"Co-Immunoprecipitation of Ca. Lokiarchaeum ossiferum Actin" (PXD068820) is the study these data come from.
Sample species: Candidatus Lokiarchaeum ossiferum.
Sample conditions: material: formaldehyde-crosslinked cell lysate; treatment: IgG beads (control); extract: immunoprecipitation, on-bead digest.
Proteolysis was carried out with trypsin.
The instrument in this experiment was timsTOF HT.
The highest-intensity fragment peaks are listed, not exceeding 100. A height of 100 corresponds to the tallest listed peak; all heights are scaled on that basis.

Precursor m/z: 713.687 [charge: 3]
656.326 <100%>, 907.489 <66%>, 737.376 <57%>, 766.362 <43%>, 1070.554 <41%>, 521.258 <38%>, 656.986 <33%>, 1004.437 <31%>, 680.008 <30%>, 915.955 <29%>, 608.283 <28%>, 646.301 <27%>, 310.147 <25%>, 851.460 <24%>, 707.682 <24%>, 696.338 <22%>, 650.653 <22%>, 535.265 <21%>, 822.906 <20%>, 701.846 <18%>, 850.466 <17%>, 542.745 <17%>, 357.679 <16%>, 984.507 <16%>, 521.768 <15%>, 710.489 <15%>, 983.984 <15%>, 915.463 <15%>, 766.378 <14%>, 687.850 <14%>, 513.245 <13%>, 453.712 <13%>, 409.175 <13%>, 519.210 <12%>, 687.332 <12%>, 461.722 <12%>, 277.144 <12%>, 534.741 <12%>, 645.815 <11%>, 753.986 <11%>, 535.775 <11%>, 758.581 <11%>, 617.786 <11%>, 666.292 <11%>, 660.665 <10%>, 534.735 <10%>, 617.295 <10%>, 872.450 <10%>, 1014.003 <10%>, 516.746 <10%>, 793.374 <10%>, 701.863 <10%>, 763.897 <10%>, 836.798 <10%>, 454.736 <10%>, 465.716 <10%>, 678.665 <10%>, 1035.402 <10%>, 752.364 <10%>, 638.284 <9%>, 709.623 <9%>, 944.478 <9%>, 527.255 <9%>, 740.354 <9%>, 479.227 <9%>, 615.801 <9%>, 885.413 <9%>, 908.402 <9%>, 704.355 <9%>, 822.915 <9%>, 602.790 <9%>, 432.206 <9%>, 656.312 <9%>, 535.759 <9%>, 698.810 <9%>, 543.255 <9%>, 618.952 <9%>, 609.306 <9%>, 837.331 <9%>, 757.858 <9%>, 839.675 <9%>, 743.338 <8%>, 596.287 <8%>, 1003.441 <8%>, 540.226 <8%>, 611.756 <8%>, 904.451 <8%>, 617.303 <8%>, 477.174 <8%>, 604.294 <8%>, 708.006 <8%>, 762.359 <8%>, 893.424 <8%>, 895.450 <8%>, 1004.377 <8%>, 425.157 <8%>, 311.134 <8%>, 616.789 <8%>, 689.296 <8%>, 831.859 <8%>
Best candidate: TAHSKPGNEFYGLEIYQGK
Match confidence: 99%
Runners-up: nothing close
Elemental formula: C97H143N25O30 | Monoisotopic mass: 2138.0433 Da | Bond coverage: 11 of 18 | Source protein: Thermosome subunit alpha (NEF87_004053, A0ABY6HW68) | Protein positions: 465-483 | Species: Candidatus Lokiarchaeum | Neutral mass: 2138.039 Da | Order not fixed by the main ion series: S4-E9, Q17-K19
Assigned peaks: 310.15 = b3; 461.72 = b9^2; 535.27 = b10^2; 535.78 = y9^2; 608.28 = b11-NH3^2; 609.31 = y10^2; 616.79 = b11^2; 617.30 = b11^2 M+1; 656.33 = y17^3; 680.01 = y18^3; 701.85 = b13^2; 707.68 = p-H2O^3; 708.01 = p-NH3^3; 737.38 = y6; 757.86 = b14-NH3^2; 766.36 = b14^2; 822.91 = b15^2; 850.47 = y7; 904.45 = b16^2; 907.49 = y8; 915.46 = y16^2; 983.98 = y17^2; 1070.55 = y9